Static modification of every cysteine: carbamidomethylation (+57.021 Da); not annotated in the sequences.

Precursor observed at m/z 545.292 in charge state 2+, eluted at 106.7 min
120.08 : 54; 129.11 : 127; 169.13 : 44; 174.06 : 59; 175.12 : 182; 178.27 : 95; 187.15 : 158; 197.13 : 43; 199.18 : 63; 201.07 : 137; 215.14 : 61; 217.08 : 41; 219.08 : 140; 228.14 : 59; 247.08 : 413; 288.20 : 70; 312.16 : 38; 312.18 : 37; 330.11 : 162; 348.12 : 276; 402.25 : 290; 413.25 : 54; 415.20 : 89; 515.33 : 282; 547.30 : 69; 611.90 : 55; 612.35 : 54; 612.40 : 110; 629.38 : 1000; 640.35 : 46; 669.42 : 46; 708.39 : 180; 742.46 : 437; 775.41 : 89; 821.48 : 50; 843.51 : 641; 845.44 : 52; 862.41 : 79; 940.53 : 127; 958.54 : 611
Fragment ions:
175.12 → y(1)
187.15 → internal TL-28
197.13 → internal TL-18
215.14 → internal TL
217.08 → internal DT
219.08 → a(2)
228.14 → internal LN
247.08 → b(2)
288.20 → y(2)
330.11 → b(3)-18
348.12 → b(3)
402.25 → y(3)
413.25 → y(7)-18^2
515.33 → y(4)
612.35 → y(5)-17
629.38 → y(5)
742.46 → y(6)
843.51 → y(7)
940.53 → y(8)-18
958.54 → y(8)
Matches:
1. MDTLNINLR - possible, 50%
2. MDTLNLNLR - possible, 50%
Leucine and isoleucine cannot be told apart here.
Measured neutral mass: 1088.569 Da

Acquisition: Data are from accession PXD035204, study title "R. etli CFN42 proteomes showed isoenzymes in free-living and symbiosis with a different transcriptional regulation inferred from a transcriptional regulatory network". Sample from Rhizobium etli CFN 42. Experimental condition: strain: CFN42; material: bacteroids from root nodules; setting: symbiosis with Phaseolus vulgaris; time: 18 days post-inoculation. The digesting enzyme was trypsin. Spectra from LTQ, fragmentation method HCD.